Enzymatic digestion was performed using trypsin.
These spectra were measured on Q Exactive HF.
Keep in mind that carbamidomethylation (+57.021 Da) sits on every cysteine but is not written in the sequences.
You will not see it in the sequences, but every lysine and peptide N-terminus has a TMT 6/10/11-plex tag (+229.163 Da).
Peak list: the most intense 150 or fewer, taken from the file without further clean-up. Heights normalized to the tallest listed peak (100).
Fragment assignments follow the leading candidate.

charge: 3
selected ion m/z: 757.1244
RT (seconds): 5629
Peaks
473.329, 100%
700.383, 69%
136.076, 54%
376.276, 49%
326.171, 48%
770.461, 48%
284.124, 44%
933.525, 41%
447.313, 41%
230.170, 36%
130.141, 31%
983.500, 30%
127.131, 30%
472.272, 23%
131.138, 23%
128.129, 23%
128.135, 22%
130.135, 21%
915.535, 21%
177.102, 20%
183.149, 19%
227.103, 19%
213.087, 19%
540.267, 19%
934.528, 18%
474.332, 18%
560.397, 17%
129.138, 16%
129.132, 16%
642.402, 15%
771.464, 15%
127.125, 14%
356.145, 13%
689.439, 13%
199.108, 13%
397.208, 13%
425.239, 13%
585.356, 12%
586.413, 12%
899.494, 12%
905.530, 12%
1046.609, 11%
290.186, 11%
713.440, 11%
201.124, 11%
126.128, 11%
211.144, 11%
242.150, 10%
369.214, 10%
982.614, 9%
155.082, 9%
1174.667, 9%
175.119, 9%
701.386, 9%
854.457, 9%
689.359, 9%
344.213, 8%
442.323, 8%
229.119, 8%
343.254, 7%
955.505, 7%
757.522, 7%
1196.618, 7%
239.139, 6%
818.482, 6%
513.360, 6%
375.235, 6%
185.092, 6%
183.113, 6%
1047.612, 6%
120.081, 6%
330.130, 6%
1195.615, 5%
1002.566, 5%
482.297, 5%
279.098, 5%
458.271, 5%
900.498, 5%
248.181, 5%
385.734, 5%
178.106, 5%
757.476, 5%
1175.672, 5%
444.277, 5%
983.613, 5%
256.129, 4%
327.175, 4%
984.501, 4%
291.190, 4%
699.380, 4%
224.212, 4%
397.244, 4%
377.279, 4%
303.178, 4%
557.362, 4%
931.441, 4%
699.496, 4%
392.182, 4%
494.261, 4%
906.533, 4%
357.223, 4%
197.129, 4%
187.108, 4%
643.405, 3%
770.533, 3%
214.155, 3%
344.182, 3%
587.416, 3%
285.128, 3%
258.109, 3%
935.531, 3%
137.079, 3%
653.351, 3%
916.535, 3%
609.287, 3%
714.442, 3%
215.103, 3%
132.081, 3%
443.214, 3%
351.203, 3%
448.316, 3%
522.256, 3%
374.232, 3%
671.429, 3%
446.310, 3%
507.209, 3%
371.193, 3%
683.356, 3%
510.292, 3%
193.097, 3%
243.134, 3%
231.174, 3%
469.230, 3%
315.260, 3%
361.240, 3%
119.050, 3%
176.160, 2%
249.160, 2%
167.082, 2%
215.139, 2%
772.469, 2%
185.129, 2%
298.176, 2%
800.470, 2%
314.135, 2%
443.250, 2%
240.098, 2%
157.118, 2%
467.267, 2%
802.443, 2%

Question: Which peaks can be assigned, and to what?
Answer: [(376.276, "y1 +K"), (473.329, "y2 +P"), (586.413, "y3 +L"), (699.496, "y4 +L"), (770.533, "y5 +A"), (982.614, "y7 +PD"), (343.254, "b1 +L"), (442.323, "b2 +V"), (513.360, "b3 +A"), (642.402, "b4 +E"), (713.440, "b5 +A"), (770.461, "b6 +G"), (933.525, "b7 +Y"), (1046.609, "b8 +I"), (1174.667, "b9 +Q"), (315.260, "a1"), (905.530, "a7"), (240.098, "EAG-H2O internal"), (258.109, "EAG internal"), (284.124, "PDA internal"), (326.171, "LPD internal"), (371.193, "VAEA internal"), (397.208, "LPDA internal"), (510.292, "PDALL internal"), (136.076, "imm. Y"), (230.170, "cleaved tag"), (126.128, "reporter ion"), (127.125, "reporter ion"), (127.131, "reporter ion"), (128.129, "reporter ion"), (128.135, "reporter ion"), (129.132, "reporter ion"), (129.138, "reporter ion"), (130.135, "reporter ion"), (130.141, "reporter ion"), (131.138, "reporter ion"), (137.079, "imm. Y 13C"), (231.174, "cleaved tag 13C"), (285.128, "PDA internal 13C"), (327.175, "LPD internal 13C"), (377.279, "y1 13C"), (474.332, "y2 13C"), (587.416, "y3 13C"), (643.405, "b4 13C"), (714.442, "b5 13C"), (771.464, "b6 13C"), (772.469, "b6 13C2"), (906.533, "a7 13C"), (934.528, "b7 13C"), (935.531, "b7 13C2"), (983.613, "y7 13C"), (1047.612, "b8 13C"), (1175.672, "b9 13C")]

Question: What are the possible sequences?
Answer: LVAEAGYIQLPDALLPK (confidence 0.99)
Likely co-fragmented peptide: NQIDPGEPLDVDIYDLSPEELAK, 4+, precursor 757.90. Ions: y2 447.313, b2 472.272, y3 560.397, b3 585.356, y4 689.439, b4 700.383, y5 818.482, b6 854.457, y6 915.535, b7 983.500, y7 1002.566